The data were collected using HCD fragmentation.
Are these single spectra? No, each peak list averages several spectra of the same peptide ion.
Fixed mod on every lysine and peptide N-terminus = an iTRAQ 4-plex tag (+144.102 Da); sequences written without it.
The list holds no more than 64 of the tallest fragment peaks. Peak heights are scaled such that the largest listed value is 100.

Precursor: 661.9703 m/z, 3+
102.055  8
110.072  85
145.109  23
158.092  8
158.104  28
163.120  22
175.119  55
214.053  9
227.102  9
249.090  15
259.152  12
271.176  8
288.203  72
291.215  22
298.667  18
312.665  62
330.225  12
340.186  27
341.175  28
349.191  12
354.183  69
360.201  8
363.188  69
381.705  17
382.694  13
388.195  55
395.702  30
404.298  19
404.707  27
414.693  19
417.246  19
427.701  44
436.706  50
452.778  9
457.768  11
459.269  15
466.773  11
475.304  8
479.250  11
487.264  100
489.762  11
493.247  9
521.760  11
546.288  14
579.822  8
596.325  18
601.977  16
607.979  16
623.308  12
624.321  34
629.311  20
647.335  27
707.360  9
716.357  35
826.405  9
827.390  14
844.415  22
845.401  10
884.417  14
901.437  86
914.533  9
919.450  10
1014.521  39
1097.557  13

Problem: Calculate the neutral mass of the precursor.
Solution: The expression (m/z − 1.00728) × 3 evaluates to 1982.889 Da.

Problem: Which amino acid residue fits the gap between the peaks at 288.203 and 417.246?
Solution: It works out to 129.043, which fits glutamate (E) (residue mass 129.043).

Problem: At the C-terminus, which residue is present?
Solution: R, that is, arginine.

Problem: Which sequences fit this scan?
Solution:
1) NEVHTM[Oxidation]LGQS[Phospho]TEEIR: 90%
2) NEVHTM[Oxidation]LGQST[Phospho]EEIR: 10%
The doubt is over which residue is modified.

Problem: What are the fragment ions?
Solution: 102.055 [immonium E], 110.072 [immonium H], 145.109 [whole tag], 158.092 [y1-NH3], 175.119 [y1], 249.090 [int(TM[Oxidation])], 259.152 [b1], 271.176 [y2-NH3], 288.203 [y2], 312.665 [b4++], 354.183 [b5-H2O++], 360.201 [a2], 363.188 [b5++], 388.195 [b2], 417.246 [y3], 427.701 [b6-H2O++], 436.706 [b6++], 459.269 [a3], 487.264 [b3], 493.247 [b7++], 521.760 [b8++], 546.288 [y4], 596.325 [a4], 624.321 [b4], 629.311 [parent-H3PO4+++], 647.335 [y5], 707.360 [b5-H2O], 716.357 [y6-H3PO4], 844.415 [y7-H3PO4], 901.437 [y8-H3PO4], 1014.521 [y9-H3PO4]

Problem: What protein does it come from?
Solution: Apolipoprotein E (Apoe, P08226), residues 130 to 144.

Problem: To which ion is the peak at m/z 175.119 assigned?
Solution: The ion y1 gives the peak at m/z 175.119; it corresponds to the last residue (R), charge 1+.

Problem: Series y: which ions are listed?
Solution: y1, y2, y3, y4 and y5.